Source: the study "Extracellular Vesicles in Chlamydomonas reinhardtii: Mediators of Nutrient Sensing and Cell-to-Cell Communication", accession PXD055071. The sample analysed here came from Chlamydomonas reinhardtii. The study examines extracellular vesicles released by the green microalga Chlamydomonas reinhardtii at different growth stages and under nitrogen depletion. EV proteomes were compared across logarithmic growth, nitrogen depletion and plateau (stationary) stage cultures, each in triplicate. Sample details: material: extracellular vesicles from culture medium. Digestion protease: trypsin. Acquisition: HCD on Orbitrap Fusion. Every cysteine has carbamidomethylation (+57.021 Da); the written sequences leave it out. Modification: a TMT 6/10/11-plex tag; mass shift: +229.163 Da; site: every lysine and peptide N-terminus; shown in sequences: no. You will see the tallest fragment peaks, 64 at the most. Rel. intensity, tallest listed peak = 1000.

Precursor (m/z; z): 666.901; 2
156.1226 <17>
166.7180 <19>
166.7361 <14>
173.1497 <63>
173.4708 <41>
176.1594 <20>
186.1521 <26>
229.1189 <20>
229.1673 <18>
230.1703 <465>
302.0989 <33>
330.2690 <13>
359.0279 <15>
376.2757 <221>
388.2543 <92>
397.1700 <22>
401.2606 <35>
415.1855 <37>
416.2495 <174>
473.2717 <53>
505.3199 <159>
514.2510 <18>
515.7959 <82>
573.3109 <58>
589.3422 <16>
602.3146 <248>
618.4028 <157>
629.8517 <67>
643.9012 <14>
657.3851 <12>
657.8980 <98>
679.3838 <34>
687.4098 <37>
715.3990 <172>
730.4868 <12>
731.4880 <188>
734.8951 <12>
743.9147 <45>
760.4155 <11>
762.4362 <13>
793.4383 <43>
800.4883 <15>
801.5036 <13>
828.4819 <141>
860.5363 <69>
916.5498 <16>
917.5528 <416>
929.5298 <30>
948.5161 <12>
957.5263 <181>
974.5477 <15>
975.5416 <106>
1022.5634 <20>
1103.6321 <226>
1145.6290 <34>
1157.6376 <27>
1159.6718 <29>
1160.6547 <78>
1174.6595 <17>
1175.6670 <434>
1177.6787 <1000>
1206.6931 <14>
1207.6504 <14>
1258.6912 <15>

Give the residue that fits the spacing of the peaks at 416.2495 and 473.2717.
Gap: 57.0222 | Match: glycine (G) | Residue mass: 57.0215

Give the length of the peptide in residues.
7 residues long.

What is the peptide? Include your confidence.
WGELLEK (99%)

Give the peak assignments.
230.17 = cleaved tag, 376.28 = y_1, 388.25 = a_1, 416.25 = b_1, 473.27 = b_2, 505.32 = y_2, 602.31 = b_3, 618.40 = y_3, 657.90 = prec-H2O(2+), 715.40 = b_4, 731.49 = y_4, 800.49 = a_5, 828.48 = b_5, 860.54 = y_5, 917.55 = y_6, 929.53 = a_6, 957.53 = b_6

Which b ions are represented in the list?
b1, b2, b3, b4, b5 and b6.

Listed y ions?
y1, y2, y3, y4, y5 and y6.